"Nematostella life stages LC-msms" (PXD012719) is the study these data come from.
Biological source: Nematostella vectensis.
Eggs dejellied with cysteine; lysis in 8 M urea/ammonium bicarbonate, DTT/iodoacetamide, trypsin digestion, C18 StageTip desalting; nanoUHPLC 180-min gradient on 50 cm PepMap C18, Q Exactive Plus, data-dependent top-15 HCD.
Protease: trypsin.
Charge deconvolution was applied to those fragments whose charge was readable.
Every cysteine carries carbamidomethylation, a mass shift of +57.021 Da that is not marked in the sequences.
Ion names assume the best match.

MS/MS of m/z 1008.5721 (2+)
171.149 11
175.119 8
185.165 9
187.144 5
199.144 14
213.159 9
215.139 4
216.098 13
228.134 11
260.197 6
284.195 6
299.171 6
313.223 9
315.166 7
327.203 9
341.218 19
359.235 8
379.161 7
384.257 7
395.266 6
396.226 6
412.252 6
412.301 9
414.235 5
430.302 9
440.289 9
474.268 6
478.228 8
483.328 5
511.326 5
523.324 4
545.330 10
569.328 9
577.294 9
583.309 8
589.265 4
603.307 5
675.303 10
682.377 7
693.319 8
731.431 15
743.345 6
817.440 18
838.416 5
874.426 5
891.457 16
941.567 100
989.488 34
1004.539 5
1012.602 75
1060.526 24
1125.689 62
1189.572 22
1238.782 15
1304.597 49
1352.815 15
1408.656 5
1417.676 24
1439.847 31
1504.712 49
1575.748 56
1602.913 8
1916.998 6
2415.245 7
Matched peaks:
260.197  y(2)
430.302  y(4)
545.330  y(5)
731.431  y(7)
941.567  y(9)
1012.602  y(10)
1125.689  y(11)
1238.782  y(12)
1352.815  y(13)
1439.847  y(14)
1602.913  y(15)
199.144  b(2)
414.235  b(4)
577.294  b(5)
891.457  b(8)
1004.539  b(9)
396.226  b(4)-H2O
874.426  b(8)-NH3
171.149  a(2)
185.165  internal VL-CO
213.159  internal VL
216.098  internal SQ
228.134  internal NL
284.195  internal AVL
315.166  internal VSQ
341.218  internal NLL
379.161  internal SQY
395.266  internal LLAP
412.252  internal NLLA
478.228  internal VSQY
583.309  internal PISVDA
Shortlist:
  VVSQYSNLLAPISVDAVLK (confidence 99%)
Modified residues: none
Chemical formula: C92H154N22O28
Calculated mass: 2015.1303 Da
Mass error: -0.3 ppm
Backbone bonds with an ion: 12 of 18
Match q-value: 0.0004
Protein match: T-complex protein 1 subunit delta (NEMVEDRAFT_v1g176357, A7T288)
Position in protein: 121-139
Measured neutral mass: 2015.130 Da